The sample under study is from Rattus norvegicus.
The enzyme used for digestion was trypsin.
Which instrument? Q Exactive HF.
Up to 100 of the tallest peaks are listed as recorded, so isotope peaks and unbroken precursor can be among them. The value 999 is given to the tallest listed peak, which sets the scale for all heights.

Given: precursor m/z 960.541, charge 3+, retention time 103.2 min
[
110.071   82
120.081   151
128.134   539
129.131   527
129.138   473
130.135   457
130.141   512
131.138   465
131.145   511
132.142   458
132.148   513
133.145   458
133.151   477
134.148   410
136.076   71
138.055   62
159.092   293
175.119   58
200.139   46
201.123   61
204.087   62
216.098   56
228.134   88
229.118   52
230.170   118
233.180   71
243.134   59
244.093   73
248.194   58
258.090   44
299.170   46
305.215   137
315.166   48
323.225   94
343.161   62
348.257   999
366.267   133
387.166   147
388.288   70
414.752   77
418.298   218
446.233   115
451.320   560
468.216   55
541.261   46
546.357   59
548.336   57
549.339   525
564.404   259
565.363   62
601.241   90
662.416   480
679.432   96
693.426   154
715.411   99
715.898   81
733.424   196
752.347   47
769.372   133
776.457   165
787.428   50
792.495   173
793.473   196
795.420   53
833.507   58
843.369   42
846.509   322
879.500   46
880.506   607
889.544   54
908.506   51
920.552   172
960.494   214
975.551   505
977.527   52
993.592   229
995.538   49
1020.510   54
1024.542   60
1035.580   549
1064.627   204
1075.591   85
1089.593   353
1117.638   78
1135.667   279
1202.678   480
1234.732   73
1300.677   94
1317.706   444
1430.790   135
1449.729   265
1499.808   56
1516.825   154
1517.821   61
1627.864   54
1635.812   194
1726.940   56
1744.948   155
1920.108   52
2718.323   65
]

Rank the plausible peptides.
1. (tmtpro)-LMPSLENLDLSQVAAISNDLK(tmtpro) (very high)

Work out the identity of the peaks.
{"128.134": "reporter ion", "129.131": "reporter ion", "129.138": "reporter ion", "130.135": "reporter ion", "130.141": "reporter ion", "131.138": "reporter ion", "131.145": "reporter ion", "132.142": "reporter ion", "132.148": "reporter ion", "133.145": "reporter ion", "133.151": "reporter ion", "134.148": "reporter ion", "200.139": "int. NL-28", "201.123": "int. SL", "216.098": "int. SQ", "228.134": "int. NL", "229.118": "int. LD", "243.134": "int. LE", "244.093": "int. EN", "299.170": "int. QVA", "305.215": "whole tag", "315.166": "int. SQV", "343.161": "int. NLD", "418.298": "b1", "451.320": "y1", "541.261": "int. PSLEN", "549.339": "b2", "564.404": "y2", "679.432": "y3", "715.411": "b4-18", "733.424": "b4", "793.473": "y4", "846.509": "b5", "880.506": "y5", "975.551": "b6", "993.592": "y6", "1064.627": "y7", "1089.593": "b7", "1135.667": "y8", "1202.678": "b8", "1234.732": "y9", "1300.677": "b9-17", "1317.706": "b9", "1430.790": "b10", "1499.808": "b11-18", "1627.864": "b12-18", "1726.940": "b13-18", "1744.948": "b13"}

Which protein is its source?
Neurofilament light polypeptide (Nefl, P19527), residues 64 to 84.

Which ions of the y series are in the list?
y1, y2, y3, y4, y5, y6, y7, y8 and y9.